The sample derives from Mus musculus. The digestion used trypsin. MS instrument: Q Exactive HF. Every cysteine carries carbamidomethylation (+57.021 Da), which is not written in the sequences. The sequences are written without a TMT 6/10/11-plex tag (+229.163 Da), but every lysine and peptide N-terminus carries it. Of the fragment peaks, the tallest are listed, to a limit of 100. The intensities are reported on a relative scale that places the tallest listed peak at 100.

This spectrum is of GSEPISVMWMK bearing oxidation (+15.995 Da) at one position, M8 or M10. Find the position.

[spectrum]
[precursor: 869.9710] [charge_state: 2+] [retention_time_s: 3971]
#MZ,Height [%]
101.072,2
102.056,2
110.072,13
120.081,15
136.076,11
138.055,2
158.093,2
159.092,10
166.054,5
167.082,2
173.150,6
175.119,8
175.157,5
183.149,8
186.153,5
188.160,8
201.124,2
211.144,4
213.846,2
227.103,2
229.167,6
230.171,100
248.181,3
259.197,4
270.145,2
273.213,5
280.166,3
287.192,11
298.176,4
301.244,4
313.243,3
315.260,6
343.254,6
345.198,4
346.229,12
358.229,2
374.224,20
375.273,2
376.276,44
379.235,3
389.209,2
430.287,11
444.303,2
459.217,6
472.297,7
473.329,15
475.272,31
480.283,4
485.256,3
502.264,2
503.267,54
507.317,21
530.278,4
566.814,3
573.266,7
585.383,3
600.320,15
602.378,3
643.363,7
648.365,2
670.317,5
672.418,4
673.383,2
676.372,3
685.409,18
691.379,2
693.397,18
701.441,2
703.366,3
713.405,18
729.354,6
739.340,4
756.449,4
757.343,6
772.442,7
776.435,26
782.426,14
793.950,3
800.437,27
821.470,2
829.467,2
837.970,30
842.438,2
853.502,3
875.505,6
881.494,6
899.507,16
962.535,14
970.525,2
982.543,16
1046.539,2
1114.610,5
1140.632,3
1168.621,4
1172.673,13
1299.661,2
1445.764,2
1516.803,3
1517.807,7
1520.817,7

Site = M8; peptide = GSEPISVM[+15.9949]WMK. y2 at 507.317, y3 at 693.397 and b8 at 1046.539: consistent with M8, not with M10.

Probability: 0.99
Assigned peaks: y1 at 376.276, y2 at 507.317, y3 at 693.397, b1 at 287.192, b2 at 374.224, b3 at 503.267, b4 at 600.320, b5 at 713.405, b6 at 800.437, b7 at 899.507, b8 at 1046.539, y3-NH3 at 676.372, y4-CH4SO at 776.435, y5-CH4SO at 875.505, y6-CH4SO at 962.535, y8-CH4SO at 1172.673, b3-H2O at 485.256, b6-H2O at 782.426, b7-H2O at 881.494, b8-CH4SO at 982.543, b9-CH4SO at 1168.621, b10-CH4SO at 1299.661, a1 at 259.197, a2 at 346.229, a3 at 475.272, a5 at 685.409, a6 at 772.442, parent-CH4SO 2+ at 837.970, internal PIS-H2O at 280.166, internal PIS at 298.176, imm E at 102.056, imm W at 159.092, tag ion at 230.171